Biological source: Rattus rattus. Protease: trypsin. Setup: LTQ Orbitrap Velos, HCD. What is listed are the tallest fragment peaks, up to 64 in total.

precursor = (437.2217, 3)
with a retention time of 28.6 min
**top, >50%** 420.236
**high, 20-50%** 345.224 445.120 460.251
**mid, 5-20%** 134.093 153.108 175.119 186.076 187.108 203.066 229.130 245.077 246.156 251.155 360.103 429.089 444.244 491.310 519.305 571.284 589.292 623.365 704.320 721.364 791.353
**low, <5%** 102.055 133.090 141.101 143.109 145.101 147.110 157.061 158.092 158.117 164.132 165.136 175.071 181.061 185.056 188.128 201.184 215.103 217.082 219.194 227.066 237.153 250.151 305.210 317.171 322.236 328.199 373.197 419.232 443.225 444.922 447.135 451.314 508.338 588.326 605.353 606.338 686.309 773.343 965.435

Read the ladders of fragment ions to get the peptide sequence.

In neutral form, the 3+ precursor at m/z 437.2217 has a mass of 1308.643 Da.

y series, read from the C-terminus, starting from water plus a proton (19.018):
y1 175.119: +156.101 = R
y2 246.156: +71.037 = A
y3 345.224: +99.068 = V
y4 460.251: +115.027 = D
y5 589.292: +129.041 = E
y6 704.320: +115.028 = D
y7 791.353: +87.033 = S
Delta (MH+ - last y): 518.30 = a gap that could be D + V, after taking off the terminal +304.21

b ions: N-terminus first, starting mass one proton (1.007):
b1 420.236: +419.229 = D with the terminal +304.21
b2 519.305: +99.069 = V
b3 606.338: +87.033 = S
b4 721.364: +115.026 = D
b6 965.435: +244.071 = a gap that could be D + E, or M(+15.99) + P
Difference between MH+ less water and the last b ion: 326.20 = an unresolved gap

Sequence matched: (+304.21)-DVSDEDVAR (theoretical mass 1308.646 Da).

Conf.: high, 99%
Assignments:
* 102.055 = imm E
* 158.092 = y1-NH3
* 175.071 = int. SD-CO
* 175.119 = y1
* 185.056 = int. SD-H2O
* 187.108 = int. VS
* 203.066 = int. SD
* 215.103 = int. DV
* 217.082 = int. DE-CO
* 227.066 = int. DE-H2O
* 229.130 = y2-NH3
* 245.077 = int. DE
* 246.156 = y2
* 305.210 = whole tag
* 328.199 = y3-NH3
* 345.224 = y3
* 360.103 = int. DED
* 420.236 = b1
* 443.225 = y4-NH3
* 447.135 = int. SDED
* 460.251 = y4
* 491.310 = a2
* 519.305 = b2
* 571.284 = y5-H2O
* 588.326 = b3-H2O
* 589.292 = y5
* 606.338 = b3
* 686.309 = y6-H2O
* 704.320 = y6
* 721.364 = b4
* 773.343 = y7-H2O
* 791.353 = y7
* 965.435 = b6